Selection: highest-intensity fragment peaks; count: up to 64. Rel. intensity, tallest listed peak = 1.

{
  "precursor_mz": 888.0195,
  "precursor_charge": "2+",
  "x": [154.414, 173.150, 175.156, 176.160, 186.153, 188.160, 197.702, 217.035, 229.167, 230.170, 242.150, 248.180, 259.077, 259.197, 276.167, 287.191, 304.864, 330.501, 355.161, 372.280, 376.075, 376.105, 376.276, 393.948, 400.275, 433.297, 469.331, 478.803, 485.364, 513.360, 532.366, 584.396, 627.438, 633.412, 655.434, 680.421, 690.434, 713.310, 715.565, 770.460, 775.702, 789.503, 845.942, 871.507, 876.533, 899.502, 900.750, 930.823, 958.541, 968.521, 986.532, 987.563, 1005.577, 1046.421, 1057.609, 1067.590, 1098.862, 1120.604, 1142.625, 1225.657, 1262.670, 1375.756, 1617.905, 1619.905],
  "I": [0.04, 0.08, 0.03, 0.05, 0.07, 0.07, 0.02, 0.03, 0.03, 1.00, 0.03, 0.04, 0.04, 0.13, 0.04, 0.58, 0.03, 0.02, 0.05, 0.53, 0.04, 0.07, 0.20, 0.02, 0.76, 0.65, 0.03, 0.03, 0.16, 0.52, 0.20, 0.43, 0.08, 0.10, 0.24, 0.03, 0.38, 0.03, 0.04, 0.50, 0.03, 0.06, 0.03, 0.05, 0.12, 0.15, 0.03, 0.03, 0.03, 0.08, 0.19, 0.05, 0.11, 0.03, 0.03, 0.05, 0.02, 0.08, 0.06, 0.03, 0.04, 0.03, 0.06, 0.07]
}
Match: unidentified
Precursor neutral mass: 1774.024 Da

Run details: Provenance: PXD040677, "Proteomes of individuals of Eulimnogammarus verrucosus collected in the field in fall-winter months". Derived from Eulimnogammarus verrucosus. Recorded for this sample: material: whole body; setting: lake littoral, field collected. Proteolytic enzyme: trypsin. Spectra were acquired on Q Exactive HF. Charge deconvolution was applied to those fragments whose charge was readable.